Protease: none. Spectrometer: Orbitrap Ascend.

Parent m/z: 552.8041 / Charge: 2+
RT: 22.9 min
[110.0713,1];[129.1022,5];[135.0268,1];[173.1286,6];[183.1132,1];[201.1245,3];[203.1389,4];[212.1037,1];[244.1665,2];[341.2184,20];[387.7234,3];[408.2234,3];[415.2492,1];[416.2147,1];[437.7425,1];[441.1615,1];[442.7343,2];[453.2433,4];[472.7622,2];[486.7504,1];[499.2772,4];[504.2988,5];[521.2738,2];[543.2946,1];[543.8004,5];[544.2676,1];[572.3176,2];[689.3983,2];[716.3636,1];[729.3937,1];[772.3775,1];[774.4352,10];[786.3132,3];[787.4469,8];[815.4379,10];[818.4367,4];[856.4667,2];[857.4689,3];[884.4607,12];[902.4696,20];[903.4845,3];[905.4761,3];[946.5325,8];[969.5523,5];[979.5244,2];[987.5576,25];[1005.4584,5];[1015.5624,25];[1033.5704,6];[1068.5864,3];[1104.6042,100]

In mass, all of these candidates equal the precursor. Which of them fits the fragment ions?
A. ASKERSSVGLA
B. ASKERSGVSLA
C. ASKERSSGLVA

B, which is ASKERSGVSLA.

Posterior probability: 0.99
Ion assignments:
* 203.1389 = y2+
* 689.3983 = y7+
* 818.4367 = y8+
* 946.5325 = y9+
* 1033.5704 = y10+
* 416.2147 = b4+
* 572.3176 = b5+
* 716.3636 = b7+
* 815.4379 = b8+
* 408.2234 = b8++
* 902.4696 = b9+
* 1015.5624 = b10+
* 884.4607 = b9-H2O+
* 442.7343 = b9-H2O++
* 499.2772 = b10-H2O++
* 787.4469 = a8+
* 987.5576 = a10+
* 543.8004 = precursor-H2O++
* 1104.6042 = precursor+